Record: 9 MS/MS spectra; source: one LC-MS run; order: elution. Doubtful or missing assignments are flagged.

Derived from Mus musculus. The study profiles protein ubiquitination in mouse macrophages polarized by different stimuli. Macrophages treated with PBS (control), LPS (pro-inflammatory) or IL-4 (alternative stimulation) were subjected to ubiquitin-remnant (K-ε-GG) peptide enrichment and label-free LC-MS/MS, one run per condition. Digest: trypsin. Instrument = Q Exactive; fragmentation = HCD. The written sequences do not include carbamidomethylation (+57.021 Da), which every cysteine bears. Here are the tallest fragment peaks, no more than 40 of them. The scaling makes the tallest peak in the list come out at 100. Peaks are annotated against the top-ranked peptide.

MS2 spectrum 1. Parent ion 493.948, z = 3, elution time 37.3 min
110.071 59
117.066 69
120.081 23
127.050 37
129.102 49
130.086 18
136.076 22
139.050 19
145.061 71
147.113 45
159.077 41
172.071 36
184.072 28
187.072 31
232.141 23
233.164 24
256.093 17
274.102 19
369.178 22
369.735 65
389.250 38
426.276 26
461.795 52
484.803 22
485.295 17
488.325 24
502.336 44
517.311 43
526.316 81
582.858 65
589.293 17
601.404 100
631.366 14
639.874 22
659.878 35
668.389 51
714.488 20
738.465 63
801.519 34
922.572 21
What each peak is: {"147.113": "y1 +K", "389.250": "y2 +K(+114.04)", "502.336": "y3 +I", "601.404": "y4 +V", "738.465": "y5 +H", "369.735": "y5 2+", "426.276": "y6 2+ +I", "461.795": "y7 2+ +A", "526.316": "y8 2+ +E", "582.858": "y9 2+ +L", "639.874": "y10 2+ +N", "668.389": "y11 2+ +G", "145.061": "b2 +GS", "129.102": "y1-H2O", "130.086": "y1-NH3", "517.311": "y8-H2O 2+", "631.366": "y10-NH3 2+", "659.878": "y11-NH3 2+", "127.050": "b2-H2O", "184.072": "b3-H2O", "117.066": "a2", "172.071": "int(GN)", "110.071": "imm(H)"}
ID: GSGNLEAIHVIK(+114.04)K
Confidence: confident, 99%
Modified residues: a diglycine remnant of ubiquitin on K12
Calculated monoisotopic mass: 1478.8205 Da
Matched intensity: 74%

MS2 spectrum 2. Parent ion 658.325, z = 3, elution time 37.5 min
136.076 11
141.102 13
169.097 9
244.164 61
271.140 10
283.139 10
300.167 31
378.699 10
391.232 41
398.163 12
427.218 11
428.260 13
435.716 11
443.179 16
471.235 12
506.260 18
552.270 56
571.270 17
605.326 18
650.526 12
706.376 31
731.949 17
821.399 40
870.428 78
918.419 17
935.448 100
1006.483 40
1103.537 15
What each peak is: {"244.164": "y2 +PK", "391.232": "y3 +F", "506.260": "y4 +D", "605.326": "y5 +V", "706.376": "y6 +T", "821.399": "y7 +D", "935.448": "y8 +N", "1006.483": "y9 +A", "1103.537": "y10 +P", "552.270": "y10 2+", "300.167": "b2 +GK(+114.04)", "428.260": "b3 +K", "870.428": "b7", "435.716": "b7 2+", "918.419": "y8-NH3", "283.139": "b2-NH3", "141.102": "int(PA-CO)", "169.097": "int(PA)", "398.163": "int(DPAN)", "443.179": "int(PTED)"}
ID: GK(+114.04)KPTEDPANDTVDFPK
Confidence: probable, 85%
Lower-ranked matches: GKK(+114.04)PTEDPANDTVDFPK (unlikely, 15%)
Localization is not certain.
Modified residues: a diglycine remnant of ubiquitin on K2
Calculated monoisotopic mass: 1971.9538 Da
Matched intensity: 86%

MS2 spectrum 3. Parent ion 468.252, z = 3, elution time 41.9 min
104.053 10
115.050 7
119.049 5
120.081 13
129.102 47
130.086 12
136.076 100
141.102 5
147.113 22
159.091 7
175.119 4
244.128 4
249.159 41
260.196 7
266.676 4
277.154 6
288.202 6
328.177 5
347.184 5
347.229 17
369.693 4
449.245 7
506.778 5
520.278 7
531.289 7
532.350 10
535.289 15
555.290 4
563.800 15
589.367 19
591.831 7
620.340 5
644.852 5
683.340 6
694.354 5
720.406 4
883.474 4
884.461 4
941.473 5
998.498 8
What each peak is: {"147.113": "y1 +K", "260.196": "y2 +L", "347.229": "y3 +S", "589.367": "y4 +K(+114.04)", "720.406": "y5 +M", "883.474": "y6 +Y", "998.498": "y7 +D", "563.800": "y8 2+ +K", "620.340": "y9 2+ +I", "277.154": "b2 +YI", "520.278": "b4 +KD", "683.340": "b5 +Y", "129.102": "y1-H2O", "130.086": "y1-NH3", "555.290": "y8-NH3 2+", "249.159": "a2", "244.128": "int(KD)", "104.053": "imm(M)", "136.076": "imm(Y)"}
ID: YIKDYMK(+114.04)SLK
Confidence: confident, 99%
Modified residues: a diglycine remnant of ubiquitin on K7
Calculated monoisotopic mass: 1401.7326 Da
Matched intensity: 72%

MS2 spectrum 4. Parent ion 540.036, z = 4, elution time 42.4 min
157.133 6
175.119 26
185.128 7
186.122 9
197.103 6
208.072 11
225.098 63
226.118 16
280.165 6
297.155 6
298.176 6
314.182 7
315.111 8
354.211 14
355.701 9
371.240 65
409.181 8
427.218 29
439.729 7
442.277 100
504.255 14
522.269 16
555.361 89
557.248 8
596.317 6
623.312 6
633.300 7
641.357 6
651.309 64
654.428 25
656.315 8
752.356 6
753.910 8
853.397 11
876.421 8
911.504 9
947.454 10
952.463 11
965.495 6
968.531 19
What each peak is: {"175.119": "y1 +R", "371.240": "y3 +PV", "186.122": "y3 2+", "442.277": "y4 +A", "555.361": "y5 +I", "654.428": "y6 +V", "911.504": "y8 +PC", "968.531": "y9 +G", "641.357": "y11 2+ +AK(+114.04)", "753.910": "y13 2+ +PQ", "225.098": "b2 +SH", "409.181": "b4 +PS", "522.269": "b5 +L", "651.309": "b6 +E", "876.421": "b8 +PQ", "947.454": "b9 +A", "752.356": "b13 2+", "354.211": "y3-NH3", "504.255": "b5-H2O", "633.300": "b6-H2O", "197.103": "a2", "623.312": "a6", "157.133": "int(IA-CO)", "185.128": "int(IA)", "226.118": "int(PQ)", "280.165": "int(PSL-H2O)", "297.155": "int(PQA)", "298.176": "int(PSL)", "314.182": "int(AK(+114.04))", "315.111": "int(GPC)", "427.218": "int(PSLE)", "557.248": "int(K(+114.04)GPC)", "596.317": "int(PQAK(+114.04)G)"}
ID: SHPSLEPQAK(+114.04)GPCVIAPVR
Confidence: confident, 99%
Modified residues: a diglycine remnant of ubiquitin on K10
Calculated monoisotopic mass: 2156.1161 Da
Matched intensity: 91%

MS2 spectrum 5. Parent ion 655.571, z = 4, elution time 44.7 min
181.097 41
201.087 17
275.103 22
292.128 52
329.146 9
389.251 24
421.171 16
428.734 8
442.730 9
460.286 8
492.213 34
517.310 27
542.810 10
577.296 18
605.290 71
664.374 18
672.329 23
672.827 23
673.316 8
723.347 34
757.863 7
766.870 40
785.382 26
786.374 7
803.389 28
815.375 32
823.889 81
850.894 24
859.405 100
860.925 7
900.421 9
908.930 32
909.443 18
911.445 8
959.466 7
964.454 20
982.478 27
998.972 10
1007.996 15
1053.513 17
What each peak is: {"389.251": "y2 +K(+114.04)K", "460.286": "y3 +A", "517.310": "y4 +G", "664.374": "y5 +F", "911.445": "y7 +SC", "982.478": "y8 +A", "1053.513": "y9 +A", "672.827": "y12 2+ +GPH", "723.347": "y13 2+ +T", "766.870": "y14 2+ +S", "823.889": "y15 2+ +N", "859.405": "y16 2+ +A", "908.930": "y17 2+ +V", "959.466": "y18 2+ +T", "1007.996": "y19 2+ +P", "672.329": "y19 3+", "292.128": "b2 +YQ", "421.171": "b3 +E", "492.213": "b4 +A", "605.290": "b5 +L", "803.389": "b7 +PT", "964.454": "y8-H2O", "757.863": "y14-H2O 2+", "815.375": "y15-NH3 2+", "850.894": "y16-NH3 2+", "900.421": "y17-NH3 2+", "998.972": "y19-H2O 2+", "275.103": "b2-NH3", "785.382": "b7-H2O", "786.374": "b7-NH3", "577.296": "a5", "201.087": "int(EA)", "329.146": "int(QEA)"}
ID: YQEALPTVANSTGPHAASCFGAK(+114.04)K
Confidence: confident, 98%
Modified residues: a diglycine remnant of ubiquitin on K23
Calculated monoisotopic mass: 2618.2547 Da
Matched intensity: 90%

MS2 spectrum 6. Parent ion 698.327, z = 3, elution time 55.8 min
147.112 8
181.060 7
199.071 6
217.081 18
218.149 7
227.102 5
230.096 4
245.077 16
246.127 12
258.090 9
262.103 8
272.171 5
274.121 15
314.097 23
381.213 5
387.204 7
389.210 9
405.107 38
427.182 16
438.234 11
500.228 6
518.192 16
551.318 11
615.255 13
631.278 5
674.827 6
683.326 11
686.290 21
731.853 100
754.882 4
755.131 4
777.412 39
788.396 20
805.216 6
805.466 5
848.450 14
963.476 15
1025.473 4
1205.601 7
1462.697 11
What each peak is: {"147.112": "y1 +K", "218.149": "y2 +A", "381.213": "y3 +Y", "438.234": "y4 +G", "551.318": "y5 +L", "777.412": "y7 +PE", "389.210": "y7 2+", "848.450": "y8 +A", "963.476": "y9 +D", "683.326": "y11 2+ +CK(+114.04)", "1462.697": "y12 +P", "731.853": "y12 2+", "788.396": "y13 2+ +L", "245.077": "b2 +DE", "405.107": "b3 +C", "518.192": "b4 +L", "631.278": "b5 +L", "217.081": "a2", "227.102": "int(PE)", "230.096": "int(PC-CO)", "246.127": "int(CL-CO)", "258.090": "int(PC)", "274.121": "int(CL)", "387.204": "int(CLL)", "500.228": "int(PCK(+114.04))", "615.255": "int(PCK(+114.04)D)", "686.290": "int(PCK(+114.04)DA)"}
ID: DECLLPCK(+114.04)DAPELGYAK
Confidence: confident, 99%
Modified residues: a diglycine remnant of ubiquitin on K8
Calculated monoisotopic mass: 2091.9605 Da
Matched intensity: 82%

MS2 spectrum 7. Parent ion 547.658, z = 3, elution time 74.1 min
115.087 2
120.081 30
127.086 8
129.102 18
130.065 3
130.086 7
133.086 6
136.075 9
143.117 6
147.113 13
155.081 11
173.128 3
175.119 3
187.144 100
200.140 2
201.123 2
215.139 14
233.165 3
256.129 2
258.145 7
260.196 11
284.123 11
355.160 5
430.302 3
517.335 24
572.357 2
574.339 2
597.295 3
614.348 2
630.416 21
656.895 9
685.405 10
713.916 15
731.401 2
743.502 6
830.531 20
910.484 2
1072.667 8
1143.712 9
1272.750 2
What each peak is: {"147.113": "y1 +K", "260.196": "y2 +L", "187.144": "y3 2+ +L", "430.302": "y4 +G", "517.335": "y5 +S", "630.416": "y6 +L", "743.502": "y7 +L", "830.531": "y8 +S", "1072.667": "y9 +K(+114.04)", "1143.712": "y10 +A", "572.357": "y10 2+", "1272.750": "y11 +E", "685.405": "y12 2+ +P", "713.916": "y13 2+ +G", "215.139": "b2 +TL", "129.102": "y1-H2O", "130.086": "y1-NH3", "127.086": "int(GP-CO)", "155.081": "int(GP)", "173.128": "int(SL-CO)", "201.123": "int(SL)", "258.145": "int(LSG)", "284.123": "int(GPE)", "355.160": "int(GPEA)"}
ID: TLGPEAK(+114.04)SLLSGLLK
Confidence: confident, 99%
Modified residues: a diglycine remnant of ubiquitin on K7
Calculated monoisotopic mass: 1639.9509 Da
Matched intensity: 79%

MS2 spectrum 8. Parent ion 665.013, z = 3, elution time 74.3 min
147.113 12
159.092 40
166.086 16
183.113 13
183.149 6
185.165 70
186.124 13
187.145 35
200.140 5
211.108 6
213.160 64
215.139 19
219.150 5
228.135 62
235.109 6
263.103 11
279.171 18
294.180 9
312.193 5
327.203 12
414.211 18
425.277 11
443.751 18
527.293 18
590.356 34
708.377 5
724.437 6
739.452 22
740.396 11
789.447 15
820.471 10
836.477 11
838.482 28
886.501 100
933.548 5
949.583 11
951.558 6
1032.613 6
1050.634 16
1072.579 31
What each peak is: {"147.113": "y1 +K", "789.447": "y6", "886.501": "y7 +P", "443.751": "y7 2+", "1072.579": "y8 +W", "228.135": "b2 +IN", "327.203": "b3 +V", "211.108": "b2-NH3", "200.140": "a2", "740.396": "int(PSK(+114.04)EAL)", "159.092": "imm(W)"}
ID: INVFDFGQWPSK(+114.04)EALK
Confidence: probable, 85%
Modified residues: a diglycine remnant of ubiquitin on K12
Calculated monoisotopic mass: 1992.0105 Da
Matched intensity: 39%

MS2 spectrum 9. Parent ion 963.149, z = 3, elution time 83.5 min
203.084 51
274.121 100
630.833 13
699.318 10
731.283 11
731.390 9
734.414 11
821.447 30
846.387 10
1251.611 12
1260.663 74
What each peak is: {"734.414": "y5", "821.447": "y6 +S", "1260.663": "y10", "630.833": "y10 2+", "203.084": "b2 +AM", "274.121": "b3 +A"}
ID: AMALPSSGEGLAFFTFPNIDSPTK(+114.04)FK
Confidence: possible, 55%
Lower-ranked matches: AMALPSSGEGLAFFTFPNIDSPTKFK(+114.04) (unlikely, 5%)
Localization is not certain.